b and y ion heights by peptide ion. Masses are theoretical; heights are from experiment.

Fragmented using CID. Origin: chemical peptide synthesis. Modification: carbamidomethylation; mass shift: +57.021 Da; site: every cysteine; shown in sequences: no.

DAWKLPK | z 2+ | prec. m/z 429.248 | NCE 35
147.113 7 y_1
187.071 20 b_2
243.176 2 y_4 2+
244.166 29 y_2
336.216 55 y_5 2+
356.195 3 b_6 2+
357.250 29 y_3
371.734 100 y_6 2+
373.151 30 b_3
485.345 38 y_4
501.246 14 b_4
614.330 23 b_5
671.424 57 y_5
711.382 10 b_6
742.461 1 y_6

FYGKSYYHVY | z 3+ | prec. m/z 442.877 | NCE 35
182.081 10 y_1
281.150 4 y_2
311.139 8 b_2
416.187 1 y_6 2+
418.208 6 y_3
508.745 100 y_8 2+
523.740 11 b_8 2+
573.274 5 b_9 2+
581.272 5 y_4
590.277 29 y_9 2+
831.367 3 y_6

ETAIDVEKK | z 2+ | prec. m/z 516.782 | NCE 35
147.113 3 y_1
231.098 6 b_2
252.163 3 y_4 2+
275.208 37 y_2
302.135 13 b_3
366.219 10 y_6 2+
401.737 40 y_7 2+
404.250 18 y_3
415.219 11 b_4
443.729 10 b_8 2+
452.261 89 y_8 2+
503.319 60 y_4
530.246 6 b_5
618.346 100 y_5
629.314 8 b_6
731.430 42 y_6
758.357 19 b_7
802.467 52 y_7
886.452 18 b_8
903.515 3 y_8

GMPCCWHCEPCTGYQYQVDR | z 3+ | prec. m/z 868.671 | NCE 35
517.273 5 y_4
680.336 14 y_5
693.809 48 y_11 2+
738.243 10 b_11 2+
788.767 10 b_12 2+
808.395 19 y_6
817.277 10 b_13 2+
838.346 5 y_13 2+
898.809 10 b_14 2+
962.838 14 b_15 2+
971.458 10 y_7
1028.480 14 y_8
1079.930 10 y_16 2+
1108.399 10 b_17 2+
1129.527 10 y_9
1157.933 10 b_18 2+
1159.945 5 y_17 2+
1208.472 100 y_18 2+
1215.447 5 b_19 2+
1218.395 19 b_9
1386.611 10 y_11

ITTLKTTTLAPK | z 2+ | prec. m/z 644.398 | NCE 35
215.139 6 b_2
244.166 52 y_2
315.203 19 y_3
316.187 9 b_3
366.219 3 y_7 2+
428.287 5 y_4
429.271 9 b_4
430.266 8 y_8 2+
430.758 2 b_8 2+
487.300 12 b_9 2+
522.819 3 b_10 2+
529.334 12 y_5
537.332 85 y_10 2+
557.366 13 b_5
571.345 5 b_11 2+
587.856 63 y_11 2+
630.382 23 y_6
658.413 7 b_6
731.430 100 y_7
759.461 5 b_7
859.525 64 y_8
860.509 29 b_8
972.609 27 y_9
973.593 29 b_9
1044.630 69 b_10
1073.656 26 y_10
1141.683 4 b_11
1174.704 1 y_11